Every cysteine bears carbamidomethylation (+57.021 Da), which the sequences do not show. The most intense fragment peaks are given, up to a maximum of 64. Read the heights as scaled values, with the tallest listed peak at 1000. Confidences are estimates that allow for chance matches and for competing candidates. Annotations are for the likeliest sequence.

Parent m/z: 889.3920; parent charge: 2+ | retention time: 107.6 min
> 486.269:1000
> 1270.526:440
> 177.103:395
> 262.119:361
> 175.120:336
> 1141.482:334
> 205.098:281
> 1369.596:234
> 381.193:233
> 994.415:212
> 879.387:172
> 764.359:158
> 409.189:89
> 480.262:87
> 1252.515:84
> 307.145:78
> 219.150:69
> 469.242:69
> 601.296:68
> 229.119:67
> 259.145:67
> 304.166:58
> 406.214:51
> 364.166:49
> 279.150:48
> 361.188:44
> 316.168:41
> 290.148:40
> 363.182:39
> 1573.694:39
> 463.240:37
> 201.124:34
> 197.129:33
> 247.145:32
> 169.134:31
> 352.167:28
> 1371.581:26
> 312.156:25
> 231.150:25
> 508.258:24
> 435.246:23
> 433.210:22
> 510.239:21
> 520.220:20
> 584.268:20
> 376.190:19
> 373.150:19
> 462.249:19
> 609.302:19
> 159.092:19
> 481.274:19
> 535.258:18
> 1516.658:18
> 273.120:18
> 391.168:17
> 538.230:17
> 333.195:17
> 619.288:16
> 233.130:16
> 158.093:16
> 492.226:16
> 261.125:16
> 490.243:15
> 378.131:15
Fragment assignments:
y1	175.120
y2	290.148
y4	486.269
y5	601.296
y6	764.359
y7	879.387
y8	994.415
y9	1141.482
y10	1270.526
y11	1369.596
y12	1516.658
y13	1573.694
b2	205.098
b3	262.119
b4	409.189
b5	508.258
y1-NH3	158.093
y2-NH3	273.120
y4-NH3	469.242
y5-NH3	584.268
y10-H2O	1252.515
b5-H2O	490.243
b6-H2O	619.288
a2	177.103
a4	381.193
a5	480.262
int. PV-CO	169.134
int. PV	197.129
int. VE-CO	201.124
int. FV-CO	219.150
int. VE	229.119
int. FV	247.145
int. GFV	304.166
int. DPV	312.156
int. FGF	352.167
int. FVE	376.190
int. FDD	378.131
int. GFVE	433.210
Candidate: GFGFVEFDDYDPVDR
Confidence in the match: high
Next best: none
Molecular formula: C82H108N18O27
Calculated mass: 1776.7631 Da
Mass error: +3.6 ppm
Cleavages seen: 12 of 14
Protein: Heterogeneous nuclear ribonucleoprotein A1 (100101226, Q1HPT3)
Residues: 150-164
Observed mass: 1776.769 Da
Residues the ladder does not order: G1-F2, P12-V13

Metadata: Taxon: Bombyx mori. Experimental condition: material: whole animal; time: pupa, day 3 post-pupation; stage: pupa. Digestion was done with trypsin. The mass spectrometer used was Orbitrap Exploris 480, with HCD as the fragmentation method.